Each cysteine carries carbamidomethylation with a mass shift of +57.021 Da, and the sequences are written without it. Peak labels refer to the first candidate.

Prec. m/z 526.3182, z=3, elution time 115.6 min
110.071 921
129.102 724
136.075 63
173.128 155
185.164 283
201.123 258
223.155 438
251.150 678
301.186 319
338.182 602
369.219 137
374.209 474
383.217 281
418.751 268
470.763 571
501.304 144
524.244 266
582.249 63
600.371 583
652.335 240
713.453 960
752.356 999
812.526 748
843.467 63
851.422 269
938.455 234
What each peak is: y3 +GPK at 301.186; y5 +TV at 501.304; y6 +V at 600.371; y7 +I at 713.453; y8 +V at 812.526; b2 +HL at 251.150; b3 +S at 338.182; b5 +AD at 524.244; b6 +K at 652.335; b7(2+) +L at 383.217; y1-H2O at 129.102; b7-H2O(2+) at 374.209; a2 at 223.155; int. LS-CO at 173.128; int. LS at 201.123; imm(H) at 110.071
Plausible peptides:
* HLSADKLVIVTVGPK [very high, 99%]
Modifications: none; Chemical formula: C72H125N19O20; Calculated mass: 1575.9348 Da; Precursor mass error: -1.3 ppm; Explained intensity: 73%; Cleavages seen: 9 of 14; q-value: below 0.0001; Taxon: Pseudomonas putida; Residues whose order the peaks leave open: H1-L2, A4-D5, T11-V12, G13-K15

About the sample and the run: The sample was sourced from Pseudomonas putida KT2440. Recorded for this sample: strain: PaW85 (KT2440 isogenic); material: whole cells; genotype: wild type; medium: M9 glucose + casamino acids; time: mid-log phase. Protein digestion was performed with trypsin. The spectra were recorded on LTQ Orbitrap XL.